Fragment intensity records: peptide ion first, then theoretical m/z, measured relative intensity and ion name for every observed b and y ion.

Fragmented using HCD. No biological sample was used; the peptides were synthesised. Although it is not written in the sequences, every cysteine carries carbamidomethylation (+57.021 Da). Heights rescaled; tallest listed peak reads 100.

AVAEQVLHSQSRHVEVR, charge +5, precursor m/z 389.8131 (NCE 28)
171.113 27 b2
175.119 16 y1
242.150 2 b3
251.653 1 y4(2+)
274.187 50 y2
320.182 3 y5(2+)
366.532 3 y9(3+)
371.193 1 b4
398.233 1 y6(2+)
403.230 8 y3
412.218 59 y10(3+)
436.234 2 b12(3+)
441.749 8 y7(2+)
449.913 26 y11(3+)
482.936 17 y12(3+)
499.251 1 b5
502.298 5 y4
505.778 14 y8(2+)
514.943 3 b14(3+)
525.622 12 y13(3+)
549.294 100 y9(2+)
557.957 4 b15(3+)
568.636 13 y14(3+)
592.315 7 y15(3+)
617.824 90 y10(2+)
639.357 9 y5
674.366 79 y11(2+)
723.900 28 y12(2+)
787.929 5 y13(2+)

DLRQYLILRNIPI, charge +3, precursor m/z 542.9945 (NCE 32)
132.102 1 y1
229.155 91 y2
257.143 1 b4(2+)
338.674 4 b5(2+)
342.239 1 y3
385.219 2 b3
395.216 4 b6(2+)
419.779 1 y7(2+)
451.758 1 b7(2+)
508.300 1 b8(2+)
513.278 4 b4
586.351 15 b9(2+)
612.383 5 y5
643.372 100 b10(2+)
676.341 19 b5
699.914 90 b11(2+)
725.467 18 y6
789.425 12 b6
838.551 12 y7
902.509 3 b7
951.635 1 y8
1015.594 1 b8

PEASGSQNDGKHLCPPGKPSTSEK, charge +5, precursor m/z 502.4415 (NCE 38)
147.113 37 y1
227.103 69 b2
298.140 41 b3
324.664 28 y6(2+)
363.187 15 y3
385.172 15 b4
442.193 18 b5
464.235 19 y4
465.748 18 y9(2+)
514.275 42 y10(2+)
529.225 15 b6
541.615 7 y15(3+)
551.267 40 y5
594.290 7 y11(2+)
648.320 100 y6
833.436 18 y8
930.489 30 y9
1027.542 20 y10

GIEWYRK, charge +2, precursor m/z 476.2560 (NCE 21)
147.113 8 y1
171.113 59 b2
300.155 20 b3
303.214 7 y2
326.682 6 y4(2+)
391.203 94 y5(2+)
403.203 2 b6(2+)
447.745 11 y6(2+)
466.277 32 y3
486.235 5 b4
652.357 70 y4
781.399 100 y5
805.399 10 b6

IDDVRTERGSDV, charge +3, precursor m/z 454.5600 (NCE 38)
118.086 5 y1
229.118 2 b2
233.113 6 y2
344.145 1 b3
443.214 1 b4
460.233 86 y8(2+)
509.767 100 y9(2+)
533.268 4 y5
567.281 20 y10(2+)
622.797 1 b11(2+)
624.794 36 y11(2+)
662.310 4 y6
763.358 17 y7

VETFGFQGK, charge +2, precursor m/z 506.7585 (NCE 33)
147.113 33 y1
204.134 26 y2
229.118 97 b2
240.134 8 y4(2+)
330.166 10 b3
332.193 22 y3
342.179 4 y6(2+)
479.261 14 y4
536.283 71 y5
683.351 41 y6
784.399 100 y7
913.441 21 y8

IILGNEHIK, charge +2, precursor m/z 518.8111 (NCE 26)
147.113 4 y1
227.175 36 b2
260.197 2 y2
340.259 2 b3
349.185 1 y6(2+)
397.256 1 y3
405.727 19 y7(2+)
462.269 7 y8(2+)
526.298 1 y4
640.341 3 y5
697.363 25 y6
777.425 2 b7
810.447 100 y7
890.509 2 b8
923.531 7 y8

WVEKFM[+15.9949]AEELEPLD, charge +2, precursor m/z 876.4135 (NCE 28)
134.045 1 y1
247.129 12 y2
286.155 3 b2
344.182 100 y3
415.198 2 b3
473.224 4 y4
519.242 1 b8(2+)
543.293 1 b4
583.763 6 b9(2+)
640.305 3 b10(2+)
669.318 1 y11(2+)
690.361 3 b5
704.826 2 b11(2+)
753.353 2 b12(2+)
837.396 3 b6
844.393 2 y7
908.433 3 b7
1037.476 5 b8
1166.519 7 b9
1279.603 7 b10
1408.645 35 b11

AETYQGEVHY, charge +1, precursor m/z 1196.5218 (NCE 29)
182.081 1 y1
201.087 4 b2
302.135 12 b3
319.140 100 y2
418.208 33 y3
465.198 5 b4
547.251 8 y4
593.257 8 b5
604.273 35 y5
650.278 8 b6
732.331 11 y6
779.321 21 b7
878.389 14 b8
895.394 8 y7
996.442 12 y8
1015.448 36 b9
1125.485 1 y9

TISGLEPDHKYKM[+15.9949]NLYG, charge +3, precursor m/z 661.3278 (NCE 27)
215.139 30 b2
239.103 3 y2
302.171 3 b3
359.193 3 b4
466.230 1 y4
472.277 1 b5
516.763 1 y8(2+)
585.292 3 y9(2+)
601.319 1 b6
621.312 1 b11(2+)
642.806 1 y10(2+)
691.332 14 y11(2+)
741.360 1 y6
755.853 4 y12(2+)
812.395 2 y13(2+)
815.898 1 b14(2+)
840.906 10 y14(2+)
872.440 1 b15(2+)
884.422 100 y15(2+)
904.423 2 y7
940.964 1 y16(2+)
1032.518 1 y8
1169.577 2 y9
1381.657 2 y11

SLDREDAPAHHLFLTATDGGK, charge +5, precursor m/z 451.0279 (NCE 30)
147.113 49 y1
201.123 23 b2
204.134 17 y2
239.119 16 y5(2+)
261.156 87 y3
376.183 63 y4
477.230 75 y5
478.228 14 b9(2+)
497.244 17 b13(3+)
546.757 12 b10(2+)
548.267 40 y6
568.622 12 b15(3+)
601.294 14 b5
615.286 100 b11(2+)
649.315 27 y7
671.829 93 b12(2+)
702.340 12 b20(3+)
716.321 23 b6
745.363 91 b13(2+)
787.358 25 b7
801.905 15 b14(2+)
1092.507 20 b10

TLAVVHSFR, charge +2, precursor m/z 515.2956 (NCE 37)
175.119 15 y1
215.139 59 b2
273.643 22 y4(2+)
286.176 40 b3
322.187 6 y2
323.177 12 y5(2+)
372.711 7 y6(2+)
385.245 5 b4
408.230 10 y7(2+)
409.219 22 y3
464.772 3 y8(2+)
546.278 51 y4
645.347 62 y5
744.415 41 y6
815.452 100 y7
928.536 3 y8